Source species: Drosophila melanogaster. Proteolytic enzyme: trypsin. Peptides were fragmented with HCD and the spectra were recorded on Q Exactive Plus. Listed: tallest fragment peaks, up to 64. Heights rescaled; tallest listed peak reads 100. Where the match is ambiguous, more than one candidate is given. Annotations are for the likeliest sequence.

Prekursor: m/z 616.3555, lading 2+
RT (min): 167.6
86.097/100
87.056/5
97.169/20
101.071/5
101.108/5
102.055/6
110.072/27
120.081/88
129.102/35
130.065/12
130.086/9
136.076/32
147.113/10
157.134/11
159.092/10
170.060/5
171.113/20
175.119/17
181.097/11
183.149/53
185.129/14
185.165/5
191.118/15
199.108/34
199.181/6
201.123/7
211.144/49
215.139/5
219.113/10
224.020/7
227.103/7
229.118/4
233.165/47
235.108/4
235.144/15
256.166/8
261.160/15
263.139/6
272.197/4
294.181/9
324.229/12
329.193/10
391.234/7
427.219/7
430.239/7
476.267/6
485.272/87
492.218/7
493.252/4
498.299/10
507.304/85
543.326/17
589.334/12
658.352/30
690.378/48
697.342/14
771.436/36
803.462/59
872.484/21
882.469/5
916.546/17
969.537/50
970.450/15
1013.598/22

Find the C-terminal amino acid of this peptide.
R = arginine.

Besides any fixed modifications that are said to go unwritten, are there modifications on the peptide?
No modifications to list.

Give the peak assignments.
imm(L/I) = 86.097 | imm(E) = 102.055 | imm(F) = 120.081 | y1 = 175.119 | a2 = 191.118 | b2 = 219.113 | int PLL = 324.229 | y9-18^2 = 498.299 | y9^2 = 507.304 | y5 = 589.334 | y6 = 690.378 | y7 = 803.462 | y8 = 916.546 | y9 = 1013.598

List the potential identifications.
FAPLLTTALER
ID confidence: 0.99

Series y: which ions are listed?
y1, y5, y6, y7, y8 and y9.

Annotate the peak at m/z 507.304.
The peak at m/z 507.304 belongs to y9^2, i.e. the last 9 residues (PLLTTALER), charge 2+.